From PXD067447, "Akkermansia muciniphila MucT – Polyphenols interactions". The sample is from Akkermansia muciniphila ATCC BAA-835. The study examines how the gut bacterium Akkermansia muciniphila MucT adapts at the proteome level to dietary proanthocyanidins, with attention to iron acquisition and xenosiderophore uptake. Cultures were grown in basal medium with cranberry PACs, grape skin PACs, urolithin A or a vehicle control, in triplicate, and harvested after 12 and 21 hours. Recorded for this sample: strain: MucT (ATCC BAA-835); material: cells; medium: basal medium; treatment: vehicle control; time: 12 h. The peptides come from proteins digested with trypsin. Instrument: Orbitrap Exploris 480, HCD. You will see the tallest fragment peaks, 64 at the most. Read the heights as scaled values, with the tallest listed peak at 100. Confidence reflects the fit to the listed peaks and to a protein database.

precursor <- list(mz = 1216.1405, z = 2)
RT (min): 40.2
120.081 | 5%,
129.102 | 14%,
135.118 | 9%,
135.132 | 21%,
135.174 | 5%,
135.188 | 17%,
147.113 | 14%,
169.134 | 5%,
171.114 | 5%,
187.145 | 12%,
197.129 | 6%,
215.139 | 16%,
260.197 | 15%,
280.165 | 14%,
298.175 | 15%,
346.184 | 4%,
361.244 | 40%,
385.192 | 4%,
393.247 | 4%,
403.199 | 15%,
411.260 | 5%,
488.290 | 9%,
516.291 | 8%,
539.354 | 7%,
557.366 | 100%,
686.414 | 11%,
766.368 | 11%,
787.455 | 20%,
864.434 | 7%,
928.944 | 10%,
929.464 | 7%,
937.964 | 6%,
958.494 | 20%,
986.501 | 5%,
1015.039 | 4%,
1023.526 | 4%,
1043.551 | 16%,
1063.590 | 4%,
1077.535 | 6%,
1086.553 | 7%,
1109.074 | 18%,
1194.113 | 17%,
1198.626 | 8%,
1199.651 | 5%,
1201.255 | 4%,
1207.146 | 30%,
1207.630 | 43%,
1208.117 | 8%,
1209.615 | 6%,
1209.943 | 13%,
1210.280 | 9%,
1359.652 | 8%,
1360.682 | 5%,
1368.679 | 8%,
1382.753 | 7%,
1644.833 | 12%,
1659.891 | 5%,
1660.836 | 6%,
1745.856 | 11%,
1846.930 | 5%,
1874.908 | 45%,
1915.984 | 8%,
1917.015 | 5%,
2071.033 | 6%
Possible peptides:
1. TLMGIGAQNYYRYLTEPVTLK (99%)
PTMs: none
Chemical formula: C111H175N27O32S
Calculated monoisotopic mass: 2430.2617 Da
Matched intensity: 79%
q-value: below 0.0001
Protein match: Glycosyl hydrolase family 98 putative carbohydrate-binding module domain-containing protein (Amuc_0026, B2UL84)
Position in protein: 281-301
Residues the ladder does not order: T1-L2, G6-Q8, N9-Y10, Y11-R12
Fragment assignments:
557.366	y5
1874.908	b16
1207.630	precursor-NH3++
361.244	y3
1207.146	precursor-H2O++
787.455	y7
958.494	y16++
1109.074	y19++
215.139	b2
1043.551	y18++
260.197	y2
403.199	b4
298.175	internal-PVT
280.165	internal-PVT-H2O
147.113	y1
129.102	y1-H2O
187.145	a2
1644.833	b14
686.414	y6
766.368	b13++
1745.856	b15
928.944	b16-H2O++
488.290	a5
516.291	b5
1915.984	y16
1368.679	b12
539.354	y5-H2O
864.434	b15-H2O++
1086.553	b19++
929.464	b16-NH3++
1382.753	y11
1077.535	b19-H2O++
937.964	b16++
2071.033	b18
197.129	b2-H2O
986.501	b17++
1659.891	y13
411.260	internal-PVTL
171.114	internal-GI
1063.590	y9
385.192	b4-H2O
1015.039	y17++
346.184	b3